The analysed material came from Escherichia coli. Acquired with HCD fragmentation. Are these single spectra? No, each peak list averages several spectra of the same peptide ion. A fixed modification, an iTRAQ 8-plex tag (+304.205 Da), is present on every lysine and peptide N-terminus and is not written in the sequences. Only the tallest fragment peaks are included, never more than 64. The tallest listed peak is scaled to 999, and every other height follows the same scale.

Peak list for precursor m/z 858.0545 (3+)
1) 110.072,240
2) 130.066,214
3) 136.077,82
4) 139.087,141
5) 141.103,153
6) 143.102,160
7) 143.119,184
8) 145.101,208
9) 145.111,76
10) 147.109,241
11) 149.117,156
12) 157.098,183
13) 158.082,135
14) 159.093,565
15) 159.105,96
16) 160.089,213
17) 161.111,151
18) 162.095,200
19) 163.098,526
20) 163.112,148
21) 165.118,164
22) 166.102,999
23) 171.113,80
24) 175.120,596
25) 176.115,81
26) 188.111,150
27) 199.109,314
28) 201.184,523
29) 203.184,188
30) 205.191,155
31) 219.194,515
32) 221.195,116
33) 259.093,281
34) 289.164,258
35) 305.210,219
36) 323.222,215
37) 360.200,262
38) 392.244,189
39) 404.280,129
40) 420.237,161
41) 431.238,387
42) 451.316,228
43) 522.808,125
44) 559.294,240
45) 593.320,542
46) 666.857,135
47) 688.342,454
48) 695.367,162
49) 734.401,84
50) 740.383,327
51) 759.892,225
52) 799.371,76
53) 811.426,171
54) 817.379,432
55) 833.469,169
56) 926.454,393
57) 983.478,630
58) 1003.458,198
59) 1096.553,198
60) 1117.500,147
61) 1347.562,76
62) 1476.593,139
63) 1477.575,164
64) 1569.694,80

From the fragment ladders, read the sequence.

Precursor: m/z 858.0545; charge: 3+; neutral mass: 2571.142 Da.

We read the y series from the C-terminus, starting from water plus a proton (19.018):
y1 175.120: +156.102 = R
y2 289.164: +114.044 = N
y3 360.200: +71.036 = A
y4 431.238: +71.038 = A
y5 559.294: +128.056 = Q
y6 688.342: +129.048 = E
y7 817.379: +129.037 = E
y8 1003.458: +186.079 = W
y9 1117.500: +114.042 = N
y11 1347.562: +230.062 = a mass that would fit D + D
y12 1476.593: +129.031 = E
Subtract the last y ion from the whole peptide (MH+): 1095.56 = an unresolved gap

b series read N-terminus first; origin at a proton (1.007):
b1 392.244: +391.237 = S with the terminal +304.21
b3 593.320: +201.076 = possibly N + S (order not shown)
b4 740.383: +147.063 = F
b5 811.426: +71.043 = A
b6 926.454: +115.028 = D
b7 983.478: +57.024 = G
b8 1096.553: +113.075 = L/I
b? 1569.694: +473.141 = an unresolved gap

The steps fix S[gap 201.076]FADGLE[gap 230.062]NWEEQAANR, where a mass stands for residues that they leave open. Leu and Ile weigh the same, so both are written L.

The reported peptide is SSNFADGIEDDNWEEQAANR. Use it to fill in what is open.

SN accounts for the 201.076 gap (calc. 201.075).
DD accounts for the 230.062 gap (calc. 230.054).
Total: 2571.142 Da calculated, 2571.142 Da from the precursor.

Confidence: 0.99
Annotated peaks: 983.478 [b7], 175.120 [y1], 159.093 [immonium W], 593.320 [b3], 688.342 [y6], 817.379 [y7], 926.454 [b6], 431.238 [y4], 740.383 [b4], 259.093 [int EE], 360.200 [y3], 289.164 [y2], 559.294 [y5], 305.210 [tag ion], 1003.458 [y8], 1096.553 [b8], 392.244 [b1], 143.119 [int GI-28], 811.426 [b5], 1477.575 [y12 isotope], 1117.500 [y9], 1476.593 [y12], 1569.694 [b12], 171.113 [int GI], 799.371 [y7-18], 1347.562 [y11]